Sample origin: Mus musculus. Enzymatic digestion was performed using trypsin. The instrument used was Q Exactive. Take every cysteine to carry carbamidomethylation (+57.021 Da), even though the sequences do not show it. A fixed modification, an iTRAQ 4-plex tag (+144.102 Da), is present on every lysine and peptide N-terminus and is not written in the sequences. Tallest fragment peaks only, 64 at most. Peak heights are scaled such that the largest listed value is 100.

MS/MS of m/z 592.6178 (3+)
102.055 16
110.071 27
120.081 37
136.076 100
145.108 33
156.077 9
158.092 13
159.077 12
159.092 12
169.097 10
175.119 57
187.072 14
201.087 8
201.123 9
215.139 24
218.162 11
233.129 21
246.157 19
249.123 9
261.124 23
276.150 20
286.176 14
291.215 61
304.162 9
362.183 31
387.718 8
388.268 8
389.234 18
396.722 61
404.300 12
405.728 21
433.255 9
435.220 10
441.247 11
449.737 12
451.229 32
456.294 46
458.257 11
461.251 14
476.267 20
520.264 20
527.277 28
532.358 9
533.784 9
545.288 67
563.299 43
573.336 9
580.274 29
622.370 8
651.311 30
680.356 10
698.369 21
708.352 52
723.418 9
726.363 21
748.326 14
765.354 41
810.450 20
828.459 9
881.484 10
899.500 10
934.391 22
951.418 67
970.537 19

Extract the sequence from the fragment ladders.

Neutral precursor mass: 1774.832 Da, from m/z 592.6178 at charge 3+.

The y ladder begins at 19.018 (water plus a proton) and is read from the C-terminus:
y1 175.119: +156.101 = R
y2 304.162: +129.043 = E
y3 451.229: +147.067 = F
y4 580.274: +129.045 = E
y5 651.311: +71.037 = A
y6 765.354: +114.043 = N
y? 951.418: +186.064 = tentatively W, or A + D, or E + G, order unknown
Subtracting the last y ion from MH+: 824.42 = a stretch of undetermined residues

b series, read from the N-terminus, beginning at a proton (1.007):
b1 276.150: +275.143 = M with the terminal +144.10
b2 389.234: +113.084 = L/I
b3 476.267: +87.033 = S
b4 563.299: +87.032 = S
b5 726.363: +163.064 = Y

The complement of y 951.418 lies 99.07 from b 726.363: V

From these steps alone: MLSSYV[186.064 Da]NAEFER. Any L could be I.

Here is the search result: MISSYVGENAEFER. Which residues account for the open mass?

- GE: calculated 186.064, observed 186.064
Peptide mass: 1774.832 Da (calculated).

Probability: 99%
Matched peaks:
* 175.12 = y1
* 304.16 = y2
* 451.23 = y3
* 580.27 = y4
* 651.31 = y5
* 765.35 = y6
* 951.42 = y8
* 276.15 = b1
* 389.23 = b2
* 476.27 = b3
* 563.30 = b4
* 726.36 = b5
* 158.09 = y1-NH3
* 748.33 = y6-NH3
* 934.39 = y8-NH3
* 458.26 = b3-H2O
* 545.29 = b4-H2O
* 708.35 = b5-H2O
* 698.37 = a5
* 159.08 = int GE-CO
* 187.07 = int GE
* 201.09 = int AE
* 201.12 = int IS
* 102.06 = imm(E)
* 120.08 = imm(F)
* 136.08 = imm(Y)
* 145.11 = tag ion